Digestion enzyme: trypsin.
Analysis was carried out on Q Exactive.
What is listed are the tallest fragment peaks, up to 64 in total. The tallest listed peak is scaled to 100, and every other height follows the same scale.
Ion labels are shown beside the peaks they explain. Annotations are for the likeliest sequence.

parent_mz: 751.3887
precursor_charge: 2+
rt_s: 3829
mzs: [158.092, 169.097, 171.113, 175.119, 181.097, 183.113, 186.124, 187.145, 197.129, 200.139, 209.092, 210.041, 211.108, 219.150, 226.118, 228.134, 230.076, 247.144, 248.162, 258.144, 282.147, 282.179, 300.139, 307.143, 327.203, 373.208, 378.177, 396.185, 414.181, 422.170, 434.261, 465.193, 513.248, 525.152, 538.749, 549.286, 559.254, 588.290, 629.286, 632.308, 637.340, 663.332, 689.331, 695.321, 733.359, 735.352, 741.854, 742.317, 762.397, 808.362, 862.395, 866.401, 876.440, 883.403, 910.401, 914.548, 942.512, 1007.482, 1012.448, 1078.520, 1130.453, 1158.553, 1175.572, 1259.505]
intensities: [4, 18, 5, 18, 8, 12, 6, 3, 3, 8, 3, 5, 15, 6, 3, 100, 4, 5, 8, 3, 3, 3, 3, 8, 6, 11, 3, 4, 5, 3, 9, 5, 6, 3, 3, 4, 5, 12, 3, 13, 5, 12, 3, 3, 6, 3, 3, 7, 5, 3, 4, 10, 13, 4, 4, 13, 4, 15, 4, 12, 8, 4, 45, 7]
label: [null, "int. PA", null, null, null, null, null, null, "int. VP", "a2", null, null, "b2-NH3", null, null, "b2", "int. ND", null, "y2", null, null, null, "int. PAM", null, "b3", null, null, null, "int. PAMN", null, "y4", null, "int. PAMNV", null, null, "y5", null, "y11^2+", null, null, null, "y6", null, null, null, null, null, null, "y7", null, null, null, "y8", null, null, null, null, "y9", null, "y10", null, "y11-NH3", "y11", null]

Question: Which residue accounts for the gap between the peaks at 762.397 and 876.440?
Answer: Gap of 114.043 observed, consistent with residue mass 114.043 for asparagine (N).

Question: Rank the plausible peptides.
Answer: LNVPAMNVNDSVTK
Confidence in the match: 99%

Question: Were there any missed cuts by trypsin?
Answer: None.